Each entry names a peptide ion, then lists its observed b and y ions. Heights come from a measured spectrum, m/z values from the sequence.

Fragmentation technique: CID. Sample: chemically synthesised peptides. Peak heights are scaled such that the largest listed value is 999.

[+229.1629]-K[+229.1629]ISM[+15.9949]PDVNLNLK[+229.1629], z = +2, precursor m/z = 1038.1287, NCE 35
376.276 : 210 [y1]; 489.360 : 80 [y2]; 587.428 : 330 [b1]; 603.403 : 170 [y3]
644.860 : 40 [y9^2]; 700.512 : 240 [b2]; 716.487 : 70 [y4]; 787.544 : 140 [b3]
793.952 : 60 [b10^2]; 830.530 : 150 [y5]; 850.495 : 130 [b11^2]; 929.598 : 999 [y6]
934.580 : 280 [b4]; 1044.625 : 20 [y7]; 1141.678 : 390 [y8]; 1146.659 : 440 [b6]
1245.728 : 90 [b7]; 1288.713 : 50 [y9]; 1359.771 : 70 [b8]; 1375.745 : 150 [y10]
1472.855 : 90 [b9]; 1488.829 : 170 [y11]; 1586.898 : 80 [b10]; 1699.982 : 140 [b11]

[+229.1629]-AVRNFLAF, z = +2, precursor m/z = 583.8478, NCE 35
166.086 : 20 [y1]; 237.123 : 60 [y2]; 301.207 : 50 [b1]; 335.714 : 110 [b4^2]
400.276 : 180 [b2]; 409.248 : 240 [b5^2]; 465.790 : 629 [b6^2]; 497.276 : 10 [y4]
501.308 : 999 [b7^2]; 556.377 : 70 [b3]; 670.420 : 20 [b4]; 767.420 : 30 [y6]
817.488 : 50 [b5]; 866.488 : 70 [y7]; 930.572 : 110 [b6]; 1001.609 : 60 [b7]

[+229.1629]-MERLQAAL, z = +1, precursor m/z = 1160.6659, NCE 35
361.211 : 60 [b1]; 490.253 : 190 [b2]; 646.354 : 360 [b3]; 671.420 : 999 [y6]
759.438 : 210 [b4]; 800.462 : 110 [y7]; 887.497 : 280 [b5]; 958.534 : 350 [b6]
1029.571 : 959 [b7]

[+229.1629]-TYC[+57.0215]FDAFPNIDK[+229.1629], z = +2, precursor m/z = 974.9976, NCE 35
331.218 : 60 [b1]; 376.276 : 470 [y1]; 491.303 : 100 [y2]; 494.281 : 70 [b2]
604.387 : 50 [y3]; 654.312 : 100 [b3]; 718.430 : 40 [y4]; 801.380 : 70 [b4]
815.482 : 929 [y5]; 916.407 : 999 [b5]; 962.551 : 150 [y6]; 987.444 : 260 [b6]
1033.588 : 709 [y7]; 1134.513 : 759 [b7]; 1148.615 : 130 [y8]; 1231.566 : 10 [b8]
1295.683 : 100 [y9]; 1345.608 : 50 [b9]; 1455.714 : 110 [y10]; 1458.693 : 100 [b10]
1573.719 : 490 [b11]; 1618.777 : 90 [y11]

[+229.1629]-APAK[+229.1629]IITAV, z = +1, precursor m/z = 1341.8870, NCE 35
469.297 : 10 [b3]; 826.555 : 589 [b4]; 873.597 : 50 [y6]; 939.639 : 759 [b5]
944.634 : 10 [y7]; 1041.687 : 999 [y8]; 1052.723 : 859 [b6]; 1153.771 : 569 [b7]
1224.808 : 779 [b8]

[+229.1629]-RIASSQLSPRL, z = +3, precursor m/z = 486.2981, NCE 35
372.732 : 143 [b5^2]; 385.256 : 285 [y3]; 436.761 : 856 [b6^2]; 472.288 : 999 [y4]
536.819 : 714 [b8^2]; 585.372 : 571 [y5]; 713.430 : 143 [y6]

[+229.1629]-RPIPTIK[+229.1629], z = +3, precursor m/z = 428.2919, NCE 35
188.642 : 20 [y1^2]; 193.639 : 40 [b1^2]; 242.166 : 60 [b2^2]; 298.708 : 180 [b3^2]
344.234 : 390 [y4^2]; 347.234 : 100 [b4^2]; 376.276 : 999 [y1]; 386.271 : 170 [b1]
397.758 : 210 [b5^2]; 400.776 : 100 [y5^2]; 449.302 : 10 [y6^2]; 454.300 : 170 [b6^2]
483.324 : 60 [b2]; 489.360 : 589 [y2]; 590.407 : 350 [y3]; 596.408 : 100 [b3]
687.460 : 500 [y4]; 794.509 : 40 [b5]; 897.597 : 40 [y6]; 907.593 : 40 [b6]

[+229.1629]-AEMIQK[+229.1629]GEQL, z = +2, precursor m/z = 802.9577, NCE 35
301.207 : 80 [b1]; 402.245 : 40 [y5^2]; 430.250 : 210 [b2]; 561.290 : 220 [b3]
580.349 : 380 [b6^2]; 608.860 : 160 [b7^2]; 652.858 : 40 [y9^2]; 673.381 : 799 [b8^2]
674.374 : 200 [b4]; 737.410 : 999 [b9^2]; 931.541 : 150 [y6]; 1044.625 : 130 [y7]
1159.691 : 20 [b6]; 1175.666 : 170 [y8]; 1216.712 : 10 [b7]; 1304.708 : 110 [y9]
1345.755 : 30 [b8]

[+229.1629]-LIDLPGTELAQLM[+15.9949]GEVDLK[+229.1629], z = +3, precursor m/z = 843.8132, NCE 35
343.254 : 254 [b1]; 376.276 : 999 [y1]; 456.338 : 127 [b2]; 489.360 : 476 [y2]
518.781 : 111 [y7^2]; 571.365 : 95 [b3]; 575.323 : 190 [y8^2]; 604.387 : 634 [y3]
639.352 : 95 [y9^2]; 674.871 : 333 [y10^2]; 684.449 : 555 [b4]; 703.455 : 444 [y4]
731.413 : 333 [y11^2]; 781.502 : 159 [b5]; 795.934 : 190 [y12^2]; 832.498 : 349 [y5]
874.969 : 111 [y14^2]; 889.519 : 508 [y6]; 923.495 : 48 [y15^2]; 939.571 : 111 [b7]
980.037 : 32 [y16^2]; 1036.555 : 317 [y7]; 1037.551 : 206 [y17^2]; 1068.614 : 825 [b8]
1149.639 : 222 [y8]; 1181.698 : 190 [b9]; 1252.735 : 222 [b10]; 1277.697 : 48 [y9]
1348.734 : 48 [y10]; 1380.794 : 206 [b11]; 1461.818 : 79 [y11]; 1493.878 : 111 [b12]
1640.913 : 16 [b13]

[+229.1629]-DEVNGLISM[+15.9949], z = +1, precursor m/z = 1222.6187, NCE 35
345.197 : 10 [b1]; 474.240 : 80 [b2]; 573.308 : 110 [b3]; 687.351 : 150 [b4]
744.373 : 190 [b5]; 857.457 : 729 [b6]; 878.429 : 10 [y8]; 970.541 : 999 [b7]
1057.573 : 430 [b8]